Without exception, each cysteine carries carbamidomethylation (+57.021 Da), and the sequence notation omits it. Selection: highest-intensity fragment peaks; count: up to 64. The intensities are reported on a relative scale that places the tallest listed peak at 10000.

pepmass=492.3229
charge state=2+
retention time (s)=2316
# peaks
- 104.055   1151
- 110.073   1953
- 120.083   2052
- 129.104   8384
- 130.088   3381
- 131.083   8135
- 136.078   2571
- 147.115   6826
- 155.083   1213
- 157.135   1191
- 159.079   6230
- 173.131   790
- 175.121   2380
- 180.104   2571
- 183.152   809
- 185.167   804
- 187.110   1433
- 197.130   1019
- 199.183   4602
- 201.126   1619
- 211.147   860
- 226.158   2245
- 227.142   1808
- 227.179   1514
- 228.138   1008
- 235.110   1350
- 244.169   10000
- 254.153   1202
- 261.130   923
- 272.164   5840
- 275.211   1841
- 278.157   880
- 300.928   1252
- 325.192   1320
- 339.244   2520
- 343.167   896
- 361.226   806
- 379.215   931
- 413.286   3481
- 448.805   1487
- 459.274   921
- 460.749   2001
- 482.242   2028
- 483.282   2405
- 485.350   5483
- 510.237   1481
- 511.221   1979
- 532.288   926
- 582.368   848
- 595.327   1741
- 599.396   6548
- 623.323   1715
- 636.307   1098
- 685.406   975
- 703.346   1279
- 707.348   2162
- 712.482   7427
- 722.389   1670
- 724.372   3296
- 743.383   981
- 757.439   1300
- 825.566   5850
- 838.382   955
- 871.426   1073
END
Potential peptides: {"SALLNPLKK": 0.99}
Mass error: +13.9 ppm
Explained intensity: 61%
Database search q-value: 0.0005
Organism: Carnobacterium divergens
Residues whose order the peaks leave open: P6-L7
Marked peaks: 244.169 a3 | 129.104 y1-18 | 131.083 a2 | 712.482 y6 | 147.115 y1 | 599.396 y5 | 159.079 b2 | 825.566 y7 | 272.164 b3 | 485.350 y4 | 199.183 int. LL-28 | 413.286 y7^2 | 130.088 y1-17 | 339.244 int. PLK | 275.211 y2 | 227.179 int. LL | 448.805 y8^2 | 325.192 int. LNP | 254.153 b3-18 | 228.138 int. LN | 211.147 int. PL | 582.368 y5-17 | 183.152 int. PL-28

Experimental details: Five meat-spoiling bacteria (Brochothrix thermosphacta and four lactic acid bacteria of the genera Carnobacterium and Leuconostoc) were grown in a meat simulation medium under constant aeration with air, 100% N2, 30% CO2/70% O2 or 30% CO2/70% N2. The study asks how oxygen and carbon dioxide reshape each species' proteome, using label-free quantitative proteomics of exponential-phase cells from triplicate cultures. Conditions of this sample: material: bacterial cells; medium: meat simulation medium; time: exponential growth phase. Digestion: trypsin. Precursors were fragmented using HCD; instrument: Q Exactive HF-X.